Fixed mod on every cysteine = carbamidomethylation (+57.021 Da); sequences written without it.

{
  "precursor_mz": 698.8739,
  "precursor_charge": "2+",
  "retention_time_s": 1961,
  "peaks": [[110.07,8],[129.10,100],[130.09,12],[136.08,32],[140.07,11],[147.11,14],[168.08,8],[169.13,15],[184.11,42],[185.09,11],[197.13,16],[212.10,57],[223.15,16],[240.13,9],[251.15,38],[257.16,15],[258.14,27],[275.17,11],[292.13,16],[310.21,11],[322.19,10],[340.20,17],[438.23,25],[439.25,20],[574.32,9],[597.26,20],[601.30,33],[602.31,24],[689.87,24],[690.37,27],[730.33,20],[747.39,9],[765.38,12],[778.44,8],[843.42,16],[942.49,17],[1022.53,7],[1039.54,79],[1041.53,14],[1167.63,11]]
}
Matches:
#1 QTKPVLEYYQK 99%
Modifications: none
Chemical formula: C65H101N15O19
Calculated mass: 1395.7398 Da
Mass error: -4.7 ppm
Share of listed intensity explained: 74%
Cleavages seen: 9 of 10
Protein: GTP:AMP phosphotransferase AK3, mitochondrial (AK3, Q9UIJ7)
Location: 179-189
Protein's organism: Homo sapiens
Neutral mass: 1395.733 Da
Matched peaks:
  129.10 y1-H2O
  130.09 y1-NH3
  136.08 Imm-Y
  147.11 y1
  169.13 int PV-CO
  197.13 int PV
  212.10 b2-H2O
  257.16 y2-H2O
  258.14 y2-NH3
  275.17 y2
  292.13 int YQ
  310.21 int PVL
  340.20 b3-H2O
  438.23 y3
  439.25 int PVLE
  601.30 y4
  689.87 precursor-H2O++
  690.37 precursor-NH3++
  730.33 y5
  765.38 int PVLEYY
  778.44 b7-H2O
  843.42 y6
  942.49 y7
  1022.53 y8-NH3
  1039.54 y8
  1167.63 y9

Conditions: Sample source (organism): Homo sapiens. The peptide ions were fragmented by HCD.